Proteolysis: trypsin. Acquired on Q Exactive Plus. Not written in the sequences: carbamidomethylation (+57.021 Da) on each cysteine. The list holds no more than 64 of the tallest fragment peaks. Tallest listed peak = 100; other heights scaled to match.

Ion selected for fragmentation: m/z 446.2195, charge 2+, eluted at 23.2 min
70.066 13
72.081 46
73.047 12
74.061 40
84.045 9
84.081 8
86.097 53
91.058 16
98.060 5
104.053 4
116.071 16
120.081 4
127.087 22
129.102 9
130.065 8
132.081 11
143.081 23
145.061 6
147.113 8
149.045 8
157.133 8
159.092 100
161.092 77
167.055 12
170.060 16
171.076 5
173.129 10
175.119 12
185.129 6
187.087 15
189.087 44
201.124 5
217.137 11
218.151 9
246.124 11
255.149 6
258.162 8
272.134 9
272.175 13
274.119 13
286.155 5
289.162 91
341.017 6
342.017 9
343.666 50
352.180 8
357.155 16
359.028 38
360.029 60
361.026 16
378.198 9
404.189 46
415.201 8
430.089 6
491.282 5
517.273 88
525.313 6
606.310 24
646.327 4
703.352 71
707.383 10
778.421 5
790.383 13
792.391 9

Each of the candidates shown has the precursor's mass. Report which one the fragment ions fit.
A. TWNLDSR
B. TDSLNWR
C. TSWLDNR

TSWLDNR (C). Matching the b and y ions to the spectrum gives 2 for A, 2 for B and 8 for C.

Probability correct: 0.99
Ion assignments: {"74.061": "a1", "86.097": "imm(L/I)", "159.092": "imm(W)", "161.092": "a2", "171.076": "b2-H2O", "175.119": "y1", "189.087": "b2", "246.124": "int(SW-CO)", "272.134": "y2-NH3", "274.119": "int(SW)", "289.162": "y2", "343.666": "y5-NH3²⁺", "352.180": "y5²⁺", "357.155": "b3-H2O", "404.189": "y3", "517.273": "y4", "703.352": "y5", "790.383": "y6"}